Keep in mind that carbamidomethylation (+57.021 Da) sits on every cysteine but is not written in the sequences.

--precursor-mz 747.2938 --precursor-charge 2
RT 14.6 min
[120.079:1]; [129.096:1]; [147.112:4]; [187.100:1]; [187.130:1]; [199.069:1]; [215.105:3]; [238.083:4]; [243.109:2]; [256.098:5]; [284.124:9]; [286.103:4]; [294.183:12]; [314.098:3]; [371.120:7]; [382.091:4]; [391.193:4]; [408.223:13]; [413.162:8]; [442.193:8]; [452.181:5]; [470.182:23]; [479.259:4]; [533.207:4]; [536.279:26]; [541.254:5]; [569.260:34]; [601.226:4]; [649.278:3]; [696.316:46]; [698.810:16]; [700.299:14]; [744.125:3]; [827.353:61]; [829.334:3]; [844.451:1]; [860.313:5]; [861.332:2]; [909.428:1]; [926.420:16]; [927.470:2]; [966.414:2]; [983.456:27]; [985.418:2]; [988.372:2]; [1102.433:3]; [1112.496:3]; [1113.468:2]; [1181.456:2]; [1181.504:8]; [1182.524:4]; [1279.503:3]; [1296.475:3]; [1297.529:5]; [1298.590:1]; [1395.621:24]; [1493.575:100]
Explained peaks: immonium F = 120.079, y1 = 147.112, b2 = 215.105, internal GAN = 243.109, b3-H3PO4 = 284.124, y2 = 294.183, y3-NH3 = 391.193, y3 = 408.223, b4-H3PO4 = 413.162, b5-H3PO4 = 470.182, y4 = 479.259, y5 = 536.279, b6-H3PO4 = 569.260, y6 = 696.316, b7-H3PO4 = 700.299, y7 = 827.353, b8-H3PO4 = 860.313, y8 = 926.420, y9-NH3 = 966.414, y9 = 983.456, b10-H3PO4 = 988.372, b11-H3PO4 = 1102.433, y10 = 1112.496, y11-H3PO4 = 1181.504, y11 = 1279.503, parent = 1493.575
Peptide call: VDS[+79.9663]EGVMCGANFK
Probability correct: 99%
PTMs: phosphorylation on S3
Monoisotopic mass: 1492.5728 Da
Error: +0.2 ppm
Backbone bonds with an ion: 11 of 12
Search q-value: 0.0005

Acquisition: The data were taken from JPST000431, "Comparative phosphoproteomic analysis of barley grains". Sample details: organism: Hordeum vulgare; material: seed embryo; extract: phosphopeptide enrichment (HAMMOC). The peptides come from proteins digested with trypsin. The mass spectrometer was TripleTOF 5600.